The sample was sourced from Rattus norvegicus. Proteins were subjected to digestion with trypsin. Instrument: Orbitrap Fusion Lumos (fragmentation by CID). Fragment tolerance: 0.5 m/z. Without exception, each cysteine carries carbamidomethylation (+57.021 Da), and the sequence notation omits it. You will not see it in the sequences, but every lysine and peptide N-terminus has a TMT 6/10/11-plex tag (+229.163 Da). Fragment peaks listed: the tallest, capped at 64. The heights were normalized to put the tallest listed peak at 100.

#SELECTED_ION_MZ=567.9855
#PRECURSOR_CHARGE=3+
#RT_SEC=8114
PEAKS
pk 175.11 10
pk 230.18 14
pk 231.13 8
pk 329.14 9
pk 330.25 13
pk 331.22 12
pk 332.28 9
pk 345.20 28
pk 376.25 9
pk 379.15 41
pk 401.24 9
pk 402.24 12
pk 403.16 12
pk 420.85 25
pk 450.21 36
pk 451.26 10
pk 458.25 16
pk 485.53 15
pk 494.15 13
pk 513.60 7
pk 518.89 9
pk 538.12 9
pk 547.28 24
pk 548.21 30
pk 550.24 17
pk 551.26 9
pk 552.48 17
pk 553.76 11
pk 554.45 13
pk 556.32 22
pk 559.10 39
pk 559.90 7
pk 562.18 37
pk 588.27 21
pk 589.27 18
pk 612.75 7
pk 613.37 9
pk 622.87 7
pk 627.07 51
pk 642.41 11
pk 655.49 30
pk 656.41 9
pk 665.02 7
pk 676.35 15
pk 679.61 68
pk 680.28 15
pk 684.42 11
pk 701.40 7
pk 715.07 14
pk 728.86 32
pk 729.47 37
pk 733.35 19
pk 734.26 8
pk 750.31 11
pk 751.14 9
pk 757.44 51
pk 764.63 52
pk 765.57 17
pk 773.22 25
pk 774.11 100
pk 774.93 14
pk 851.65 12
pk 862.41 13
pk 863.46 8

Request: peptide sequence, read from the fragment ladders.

Precursor neutral mass is 1700.935 Da (m/z 567.9855, charge state 3+).

y ladder, starting at 19.018 for water plus a proton, read from the C-terminus:
y1 175.11: +156.09 = R
y 450.21: +275.10 = a gap, perhaps C(+57.02) + D, or F + Q, or M(+15.99) + Q
y 676.35: +226.14 = a gap, perhaps E + P, or L/I + L/I
y 733.35: +57.00 = G
y 862.41: +129.06 = E
What remains between the final y ion and the whole peptide (MH+)? 839.53 = an unassigned stretch

Stepping through the b ions from the N-terminus, beginning from a proton (1.007):
b1 345.20: +344.19 = D with the terminal +229.16
b2 458.25: +113.05 = L/I
b4 684.42: +226.17 = a gap, perhaps E + P, or L/I + L/I

Joining the ladders at b 684.42 and y 862.41: 156.12 = R

Reading, N- to C-terminus: DL[226.17]REG[226.14][275.10]R (unresolved stretches are given as masses). I and L are not distinguished.

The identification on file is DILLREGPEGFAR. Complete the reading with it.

226.17 = LL (calculated 226.168)
226.14 = PE (calculated 226.095)
275.10 = GFA (calculated 275.127)
Calculated mass 1700.941 Da; observed 1700.935 Da.

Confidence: confident
Peak identities:
mz,ion
175.11,y1
345.20,b1
420.85,b5++
450.21,y4
451.26,y4 iso1
458.25,b2
485.53,b6++
513.60,b7++
622.87,y11++
627.07,b9++
655.49,b10++
676.35,y6
679.61,y12++
684.42,b4
728.86,b11++
733.35,y7
734.26,y7 iso1
764.63,b12++
862.41,y8
863.46,y8 iso1